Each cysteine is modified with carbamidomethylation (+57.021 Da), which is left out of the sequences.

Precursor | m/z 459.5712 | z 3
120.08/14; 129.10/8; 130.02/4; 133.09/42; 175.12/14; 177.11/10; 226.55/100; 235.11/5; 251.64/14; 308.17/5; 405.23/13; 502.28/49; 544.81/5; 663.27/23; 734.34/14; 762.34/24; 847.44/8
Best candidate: DFERDVIPMVR
Conf.: firm
Modifications: none; Formula: C60H97N17O18S; Theoretical neutral mass: 1375.6918 Da; Matched intensity: 48%; Neutral mass: 1375.692 Da
Matched peaks:
120.08	immonium F
175.12	y1
235.11	a2
251.64	y4++
405.23	y3
502.28	y4
663.27	b5
734.34	a6
762.34	b6

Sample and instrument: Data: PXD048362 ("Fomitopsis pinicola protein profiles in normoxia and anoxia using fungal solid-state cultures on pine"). Sample species: Fomitopsis pinicola. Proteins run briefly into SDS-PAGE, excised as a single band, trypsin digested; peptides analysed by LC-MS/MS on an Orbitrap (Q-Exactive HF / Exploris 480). The digest was prepared with trypsin. Mass spectrometer: Orbitrap Exploris 480.